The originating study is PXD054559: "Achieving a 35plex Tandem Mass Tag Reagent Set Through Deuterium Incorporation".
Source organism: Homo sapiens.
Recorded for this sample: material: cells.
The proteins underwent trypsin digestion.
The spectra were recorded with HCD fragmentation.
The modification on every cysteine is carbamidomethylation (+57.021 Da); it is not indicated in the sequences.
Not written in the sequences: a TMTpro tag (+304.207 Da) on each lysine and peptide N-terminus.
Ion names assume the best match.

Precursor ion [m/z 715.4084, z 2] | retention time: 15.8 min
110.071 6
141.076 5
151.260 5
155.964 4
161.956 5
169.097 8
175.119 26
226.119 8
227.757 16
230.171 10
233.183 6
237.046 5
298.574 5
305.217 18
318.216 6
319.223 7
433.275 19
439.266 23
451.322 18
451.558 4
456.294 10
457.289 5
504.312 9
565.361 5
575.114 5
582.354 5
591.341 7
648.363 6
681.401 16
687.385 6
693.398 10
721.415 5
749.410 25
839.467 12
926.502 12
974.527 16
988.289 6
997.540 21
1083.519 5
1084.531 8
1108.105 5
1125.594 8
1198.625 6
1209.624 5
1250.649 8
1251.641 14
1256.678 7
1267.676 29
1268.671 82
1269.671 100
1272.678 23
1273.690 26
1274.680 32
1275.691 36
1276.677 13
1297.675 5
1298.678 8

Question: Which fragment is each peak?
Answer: y1 = 175.12; y4 = 456.29; y6 = 681.40; y8 = 839.47; y9 = 926.50; y10 = 997.54; b1 = 433.28; b2 = 504.31; b3 = 591.34; b4 = 648.36; b5 = 749.41; b7 = 974.53; y4-NH3 = 439.27; b9-NH3 = 1125.59; a5 = 721.42

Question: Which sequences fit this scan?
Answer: QASGTPQPALR
Posterior probability: 99%
Other contenders: -